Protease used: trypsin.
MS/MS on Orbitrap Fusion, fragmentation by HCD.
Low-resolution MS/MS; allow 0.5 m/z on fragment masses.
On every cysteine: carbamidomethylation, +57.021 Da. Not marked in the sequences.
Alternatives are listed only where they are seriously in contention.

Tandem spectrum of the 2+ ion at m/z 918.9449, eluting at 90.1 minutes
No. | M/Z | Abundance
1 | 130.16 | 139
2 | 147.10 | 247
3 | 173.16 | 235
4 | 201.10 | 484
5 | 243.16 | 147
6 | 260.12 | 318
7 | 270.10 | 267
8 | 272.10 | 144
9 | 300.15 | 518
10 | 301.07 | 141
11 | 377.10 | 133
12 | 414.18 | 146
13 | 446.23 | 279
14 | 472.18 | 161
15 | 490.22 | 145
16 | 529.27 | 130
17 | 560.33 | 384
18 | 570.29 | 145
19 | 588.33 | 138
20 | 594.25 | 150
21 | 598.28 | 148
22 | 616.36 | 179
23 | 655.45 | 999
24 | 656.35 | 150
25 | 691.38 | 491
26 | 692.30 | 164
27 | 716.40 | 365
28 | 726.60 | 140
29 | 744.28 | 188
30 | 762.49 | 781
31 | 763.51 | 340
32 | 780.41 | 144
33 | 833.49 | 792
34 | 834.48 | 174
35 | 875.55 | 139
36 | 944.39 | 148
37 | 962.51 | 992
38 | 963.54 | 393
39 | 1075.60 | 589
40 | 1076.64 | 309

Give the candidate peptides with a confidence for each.
ISSSDGSQIEAAMNWIK [high]

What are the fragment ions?
  147.10 y1
  446.23 y3
  560.33 y4
  691.38 y5
  762.49 y6
  833.49 y7
  962.51 y8
  1075.60 y9
  201.10 b2
  490.22 b5
  875.55 b9
  130.16 y1-NH3
  243.16 y2-NH3
  270.10 b3-H2O
  472.18 b5-H2O
  529.27 b6-H2O
  616.36 b7-H2O
  173.16 a2
  260.12 a3 or y2
  744.28 b8-H2O or y6-H2O
  692.30 y5 isotope
  763.51 y6 isotope
  834.48 y7 isotope
  963.54 y8 isotope
  1076.64 y9 isotope

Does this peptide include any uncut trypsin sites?
No.

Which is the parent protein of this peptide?
Polyribonucleotide nucleotidyltransferase (pnp, A0ABU5LRA0, Sphingomonas sanguinis), residues 596 to 612.